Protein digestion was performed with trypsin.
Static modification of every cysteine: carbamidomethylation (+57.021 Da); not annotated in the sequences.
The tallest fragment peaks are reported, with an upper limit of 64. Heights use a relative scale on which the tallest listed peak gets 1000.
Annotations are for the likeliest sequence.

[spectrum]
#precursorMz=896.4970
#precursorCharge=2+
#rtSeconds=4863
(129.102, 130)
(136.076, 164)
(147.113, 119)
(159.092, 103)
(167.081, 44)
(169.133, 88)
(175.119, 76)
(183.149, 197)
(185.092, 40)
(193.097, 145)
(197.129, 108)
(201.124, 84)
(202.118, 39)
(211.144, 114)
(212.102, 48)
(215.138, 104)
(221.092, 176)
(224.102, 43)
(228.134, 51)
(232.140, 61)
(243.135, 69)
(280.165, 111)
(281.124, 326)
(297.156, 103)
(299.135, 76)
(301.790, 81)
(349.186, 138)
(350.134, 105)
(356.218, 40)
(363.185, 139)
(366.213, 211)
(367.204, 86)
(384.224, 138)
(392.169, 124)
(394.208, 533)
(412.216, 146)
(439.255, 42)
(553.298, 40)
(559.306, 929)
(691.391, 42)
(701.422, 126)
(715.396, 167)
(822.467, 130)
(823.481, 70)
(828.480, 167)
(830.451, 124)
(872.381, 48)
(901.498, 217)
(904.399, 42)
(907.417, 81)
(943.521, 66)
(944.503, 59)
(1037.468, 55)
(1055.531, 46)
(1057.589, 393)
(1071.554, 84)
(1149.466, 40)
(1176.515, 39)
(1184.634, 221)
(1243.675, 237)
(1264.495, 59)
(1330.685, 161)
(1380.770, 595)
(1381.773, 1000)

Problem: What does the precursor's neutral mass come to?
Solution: Subtract 1.00728 from the m/z and multiply the result by 2: 1790.979 Da.

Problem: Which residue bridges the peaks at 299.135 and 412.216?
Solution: Observed difference: 113.081. Matching residue: leucine or isoleucine (L/I). Residue mass: 113.084.

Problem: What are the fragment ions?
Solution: 129.102 y1-H2O; 147.113 y1; 212.102 b3; 281.124 b4-H2O; 299.135 b4; 363.185 y3; 384.224 a5; 394.208 b5-H2O; 412.216 b5; 553.298 int PVLQD; 559.306 y5; 715.396 y7; 828.480 y8; 943.521 y9; 1071.554 y10; 1184.634 y11; 1380.770 y13; 1381.773 y13 isotope

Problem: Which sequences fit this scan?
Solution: GGPSLPVLQDLGVPVSEK, probability 0.99

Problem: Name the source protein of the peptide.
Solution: Serine hydrolase domain-containing protein (SMACR_03778, A0A8S8ZE55), residues 150 to 167.

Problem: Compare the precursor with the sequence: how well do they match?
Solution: Theoretical m/z 896.4962; mass error +0.9 ppm.